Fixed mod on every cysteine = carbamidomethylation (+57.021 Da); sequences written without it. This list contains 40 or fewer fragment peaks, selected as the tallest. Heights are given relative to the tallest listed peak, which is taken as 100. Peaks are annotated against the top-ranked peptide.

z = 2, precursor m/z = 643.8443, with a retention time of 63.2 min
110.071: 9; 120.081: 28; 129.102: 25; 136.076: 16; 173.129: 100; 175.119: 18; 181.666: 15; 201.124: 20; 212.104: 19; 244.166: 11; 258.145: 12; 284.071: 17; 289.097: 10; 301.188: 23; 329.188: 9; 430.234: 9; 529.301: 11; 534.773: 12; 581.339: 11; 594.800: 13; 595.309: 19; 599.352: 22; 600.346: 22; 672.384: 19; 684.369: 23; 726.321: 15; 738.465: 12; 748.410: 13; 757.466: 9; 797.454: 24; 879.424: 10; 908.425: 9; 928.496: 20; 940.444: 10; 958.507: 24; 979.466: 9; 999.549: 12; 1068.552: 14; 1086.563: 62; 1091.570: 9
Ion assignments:
  684.369 y6
  797.454 y7
  928.496 y8
  1086.563 y10
  201.124 b2
  258.145 b3
  129.102 y1-H2O
  1068.552 y10-H2O
  908.425 b9-H2O
  173.129 a2
  110.071 Imm-H
Peptide matches: {"TVGTMLGHELTK": 0.90}
Elemental formula: C55H95N15O18S
Precursor mass error: +3.1 ppm
Share of listed intensity explained: 43%
Cleavages seen: 5 of 11
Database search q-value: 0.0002
Protein's organism: Mycobacterium tuberculosis

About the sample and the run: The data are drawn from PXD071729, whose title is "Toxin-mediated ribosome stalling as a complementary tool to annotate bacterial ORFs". The sample under study is from Mycobacterium tuberculosis H37Rv. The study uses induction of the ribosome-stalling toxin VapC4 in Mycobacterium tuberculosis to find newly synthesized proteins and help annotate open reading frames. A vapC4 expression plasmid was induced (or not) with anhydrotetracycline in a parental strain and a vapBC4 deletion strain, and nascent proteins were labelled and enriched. Protein cleavage by trypsin. MS/MS acquired on Orbitrap Eclipse.